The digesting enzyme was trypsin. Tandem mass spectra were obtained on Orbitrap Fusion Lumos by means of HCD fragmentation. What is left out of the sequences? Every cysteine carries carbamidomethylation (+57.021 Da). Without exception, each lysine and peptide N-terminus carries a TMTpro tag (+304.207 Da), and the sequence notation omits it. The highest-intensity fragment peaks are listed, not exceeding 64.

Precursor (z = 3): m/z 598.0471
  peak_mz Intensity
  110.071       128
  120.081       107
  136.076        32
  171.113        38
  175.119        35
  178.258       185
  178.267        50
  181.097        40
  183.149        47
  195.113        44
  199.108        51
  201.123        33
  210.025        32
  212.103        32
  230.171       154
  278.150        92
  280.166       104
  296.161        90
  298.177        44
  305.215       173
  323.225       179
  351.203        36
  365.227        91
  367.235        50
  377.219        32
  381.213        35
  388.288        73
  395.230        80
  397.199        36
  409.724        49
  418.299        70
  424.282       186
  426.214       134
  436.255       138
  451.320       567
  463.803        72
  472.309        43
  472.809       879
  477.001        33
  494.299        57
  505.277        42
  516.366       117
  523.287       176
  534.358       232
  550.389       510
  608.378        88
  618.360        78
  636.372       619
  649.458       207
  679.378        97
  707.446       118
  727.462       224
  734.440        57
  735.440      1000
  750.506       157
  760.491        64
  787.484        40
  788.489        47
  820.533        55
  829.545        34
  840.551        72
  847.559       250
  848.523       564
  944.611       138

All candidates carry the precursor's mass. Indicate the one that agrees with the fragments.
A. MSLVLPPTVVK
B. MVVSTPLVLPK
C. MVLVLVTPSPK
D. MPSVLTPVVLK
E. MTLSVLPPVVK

A = MSLVLPPTVVK. Series b and y, matched ions: 13 for A, 2 for B, 2 for C, 2 for D and 4 for E.

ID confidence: 0.99
Assignments: 171.113 [internal-PT-CO] | 181.097 [internal-PT-H2O] | 195.113 [internal-PP] | 199.108 [internal-PT] | 201.123 [internal-SL] | 278.150 [internal-PPT-H2O] | 280.166 [internal-PTV-H2O] | 296.161 [internal-PPT] | 298.177 [internal-PTV] | 305.215 [whole tag] | 395.230 [internal-PPTV] | 424.282 [y5++] | 436.255 [b1] | 451.320 [y1] | 463.803 [y6-H2O++] | 472.809 [y6++] | 494.299 [internal-PPTVV] | 505.277 [b2-H2O] | 523.287 [b2] | 550.389 [y2] | 608.378 [a3] | 618.360 [b3-H2O] | 636.372 [b3] | 649.458 [y3] | 707.446 [a4] | 735.440 [b4] | 750.506 [y4] | 820.533 [a5] | 829.545 [y5-H2O] | 847.559 [y5] | 848.523 [b5] | 944.611 [y6]